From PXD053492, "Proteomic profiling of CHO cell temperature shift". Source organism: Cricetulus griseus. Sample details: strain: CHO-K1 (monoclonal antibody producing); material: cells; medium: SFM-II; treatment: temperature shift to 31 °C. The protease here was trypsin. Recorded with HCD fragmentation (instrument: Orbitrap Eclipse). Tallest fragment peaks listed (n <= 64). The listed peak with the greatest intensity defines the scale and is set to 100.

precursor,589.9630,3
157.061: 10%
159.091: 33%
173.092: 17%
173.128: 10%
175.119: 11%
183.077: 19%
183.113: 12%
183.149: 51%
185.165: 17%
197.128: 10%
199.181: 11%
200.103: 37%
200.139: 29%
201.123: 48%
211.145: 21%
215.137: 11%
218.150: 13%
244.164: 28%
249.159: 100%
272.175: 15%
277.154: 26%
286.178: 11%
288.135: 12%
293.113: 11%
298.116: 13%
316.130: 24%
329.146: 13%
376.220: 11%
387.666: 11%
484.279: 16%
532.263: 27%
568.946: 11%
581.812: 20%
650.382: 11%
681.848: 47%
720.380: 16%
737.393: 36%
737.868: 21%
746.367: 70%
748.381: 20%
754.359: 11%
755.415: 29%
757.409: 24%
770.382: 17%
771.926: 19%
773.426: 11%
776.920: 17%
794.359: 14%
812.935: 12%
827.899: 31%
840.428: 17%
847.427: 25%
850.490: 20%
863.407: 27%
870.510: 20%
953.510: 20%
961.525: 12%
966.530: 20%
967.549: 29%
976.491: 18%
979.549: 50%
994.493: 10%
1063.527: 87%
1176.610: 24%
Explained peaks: y2 +AK = 218.150; y4 +TG = 376.220; y7 +KDE = 748.381; y8 +D = 863.407; y9 +I = 976.491; y10 +S = 1063.527; y10++ = 532.263; y11 +I = 1176.610; y12++ +W = 681.848; y13++ +E = 746.367; y14++ +Y = 827.899; b2 +LY = 277.154; y2-H2O = 200.139; y2-NH3 = 201.123; a2 = 249.159; internal-EW-CO = 288.135; internal-YE = 293.113; internal-EW-H2O = 298.116; internal-EW = 316.130; immonium W = 159.091
Possible peptides:
1. LYEWISIDKDETGAK (0.99)
Modified residues: none
Observed mass: 1766.867 Da
Order not fixed by the main ion series: K9-E11, T12-G13, A14-K15